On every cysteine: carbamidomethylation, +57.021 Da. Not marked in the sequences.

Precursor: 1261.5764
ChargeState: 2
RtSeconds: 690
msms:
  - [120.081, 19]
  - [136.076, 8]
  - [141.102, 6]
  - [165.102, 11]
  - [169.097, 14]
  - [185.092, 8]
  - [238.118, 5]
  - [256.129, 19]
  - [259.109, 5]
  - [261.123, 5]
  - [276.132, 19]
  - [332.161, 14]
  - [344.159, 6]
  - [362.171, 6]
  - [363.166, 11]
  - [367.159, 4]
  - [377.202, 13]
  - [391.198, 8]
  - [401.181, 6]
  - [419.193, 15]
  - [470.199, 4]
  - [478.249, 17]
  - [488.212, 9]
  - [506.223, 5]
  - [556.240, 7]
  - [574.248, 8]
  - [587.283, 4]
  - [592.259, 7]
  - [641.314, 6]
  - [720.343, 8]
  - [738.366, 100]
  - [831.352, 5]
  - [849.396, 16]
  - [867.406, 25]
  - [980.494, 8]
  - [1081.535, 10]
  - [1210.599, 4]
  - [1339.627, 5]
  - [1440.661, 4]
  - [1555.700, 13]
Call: FQSPAYSSVDTEETIEPYTTEK
Certainty: 0.99
Modified residues: none; Calculated monoisotopic mass: 2521.1384 Da; Mass error: -0.1 ppm; Bonds covered: 12 of 21; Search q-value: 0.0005; Measured neutral mass: 2521.138 Da
Assigned peaks: 377.202 -> y3 | 478.249 -> y4 | 641.314 -> y5 | 738.366 -> y6 | 867.406 -> y7 | 980.494 -> y8 | 1081.535 -> y9 | 1339.627 -> y11 | 1440.661 -> y12 | 1555.700 -> y13 | 276.132 -> b2 | 363.166 -> b3 | 849.396 -> y7-H2O | 259.109 -> b2-NH3 | 141.102 -> PA-CO internal | 169.097 -> PA internal | 185.092 -> SP internal | 238.118 -> SPA-H2O internal | 256.129 -> SPA internal | 261.123 -> PY internal | 332.161 -> PAY internal | 344.159 -> PYT-H2O internal | 362.171 -> PYT internal | 419.193 -> SPAY internal | 506.223 -> PAYSS internal | 592.259 -> PYTTE internal | 120.081 -> immonium F | 136.076 -> immonium Y

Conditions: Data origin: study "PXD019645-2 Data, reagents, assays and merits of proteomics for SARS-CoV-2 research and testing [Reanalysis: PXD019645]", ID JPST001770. Enzymatic digestion was performed using trypsin. Data acquired on Orbitrap Fusion Lumos.